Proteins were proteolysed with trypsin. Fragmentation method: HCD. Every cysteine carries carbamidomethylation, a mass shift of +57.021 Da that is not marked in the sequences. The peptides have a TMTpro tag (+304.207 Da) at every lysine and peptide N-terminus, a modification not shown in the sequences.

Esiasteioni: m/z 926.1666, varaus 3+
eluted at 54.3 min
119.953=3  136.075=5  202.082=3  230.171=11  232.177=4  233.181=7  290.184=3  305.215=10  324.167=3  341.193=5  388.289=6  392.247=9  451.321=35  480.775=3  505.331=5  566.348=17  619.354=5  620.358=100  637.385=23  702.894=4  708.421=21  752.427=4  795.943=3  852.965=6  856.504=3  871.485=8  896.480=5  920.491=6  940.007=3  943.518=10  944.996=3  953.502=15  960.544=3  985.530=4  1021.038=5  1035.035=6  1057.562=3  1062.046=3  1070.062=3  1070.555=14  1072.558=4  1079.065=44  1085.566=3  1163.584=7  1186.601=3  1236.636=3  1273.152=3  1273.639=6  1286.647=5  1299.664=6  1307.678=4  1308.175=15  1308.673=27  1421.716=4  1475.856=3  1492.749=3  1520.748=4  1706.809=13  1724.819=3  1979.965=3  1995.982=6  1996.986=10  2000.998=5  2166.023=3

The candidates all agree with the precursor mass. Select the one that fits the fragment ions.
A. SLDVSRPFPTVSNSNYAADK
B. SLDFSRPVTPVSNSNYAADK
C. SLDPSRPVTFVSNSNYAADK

Best fit: C
Matches (b and y ions) = 22 for A, 22 for B and 24 for C.

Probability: 99%
Assignments: 136.075 -> immonium Y | 202.082 -> int SN | 305.215 -> tag ion | 341.193 -> int PSR | 392.247 -> b1 | 451.321 -> y1 | 480.775 -> b6(2+) | 505.331 -> b2 | 566.348 -> y2 | 620.358 -> b3 | 637.385 -> y3 | 702.894 -> b10(2+) | 708.421 -> y4 | 752.427 -> b11(2+) | 795.943 -> b12(2+) | 852.965 -> b13(2+) | 871.485 -> y5 | 896.480 -> b14(2+) | 920.491 -> precursor-NH3(3+) | 943.518 -> b6-NH3 | 944.996 -> b15-NH3(2+) | 953.502 -> b15(2+) | 960.544 -> b6 | 985.530 -> y6 | 1035.035 -> b16(2+) | 1062.046 -> b17-NH3(2+) | 1070.062 -> y17-H2O(2+) | 1070.555 -> b17(2+) | 1072.558 -> y7 | 1079.065 -> y17(2+) | 1163.584 -> b19(2+) | 1186.601 -> y8 | 1273.639 -> y9